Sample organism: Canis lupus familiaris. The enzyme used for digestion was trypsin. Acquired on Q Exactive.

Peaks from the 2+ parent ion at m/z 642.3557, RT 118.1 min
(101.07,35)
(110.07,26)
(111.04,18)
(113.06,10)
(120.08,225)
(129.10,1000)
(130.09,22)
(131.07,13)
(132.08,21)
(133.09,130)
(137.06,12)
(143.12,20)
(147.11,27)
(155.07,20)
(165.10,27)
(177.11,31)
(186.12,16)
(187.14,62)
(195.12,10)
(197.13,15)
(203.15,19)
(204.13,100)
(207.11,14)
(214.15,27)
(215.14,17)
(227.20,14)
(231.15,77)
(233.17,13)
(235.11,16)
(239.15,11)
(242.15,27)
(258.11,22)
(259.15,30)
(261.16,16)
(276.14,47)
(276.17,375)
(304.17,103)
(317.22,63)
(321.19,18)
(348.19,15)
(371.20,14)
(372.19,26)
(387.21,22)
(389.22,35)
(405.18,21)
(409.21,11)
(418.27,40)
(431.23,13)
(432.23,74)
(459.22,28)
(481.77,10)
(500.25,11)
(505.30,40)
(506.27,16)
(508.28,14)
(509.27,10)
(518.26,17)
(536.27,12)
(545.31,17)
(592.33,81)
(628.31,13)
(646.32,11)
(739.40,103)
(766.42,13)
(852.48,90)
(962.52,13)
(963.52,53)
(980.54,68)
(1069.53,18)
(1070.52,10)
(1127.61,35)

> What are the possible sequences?
[+57.0215]-VFQLFSSTLGK (highly likely)

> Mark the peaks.
- 129.10: a1
- 276.17: a2
- 120.08: immonium F
- 739.40: y7
- 304.17: b2
- 204.13: y2
- 852.48: y8
- 592.33: y6
- 432.23: b3
- 980.54: y9
- 317.22: y3
- 187.14: internal TL-CO
- 963.52: y9-NH3
- 276.14: internal FQ
- 505.30: y5
- 418.27: y4
- 101.07: immonium Q
- 389.22: internal FQL
- 1127.61: y10
- 214.15: internal QL-CO
- 147.11: y1
- 242.15: internal QL
- 130.09: y1-NH3
- 545.31: b4
- 215.14: internal TL
- 235.11: internal FS
- 186.12: y2-H2O
- 261.16: internal LF
- 197.13: internal TL-H2O
- 348.19: internal LFS
- 207.11: internal FS-CO
- 962.52: y9-H2O
- 233.17: internal LF-CO
- 481.77: y9-H2O^2+

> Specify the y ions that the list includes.
y1, y2, y3, y4, y5, y6, y7, y8, y9 and y10.

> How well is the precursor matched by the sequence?
Calc. m/z 642.3533, error +3.7 ppm.

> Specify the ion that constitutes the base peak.
m/z: 129.10 | Ion: a1 | Description: the first residue (V), charge 1+, minus CO

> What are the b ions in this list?
b2, b3 and b4.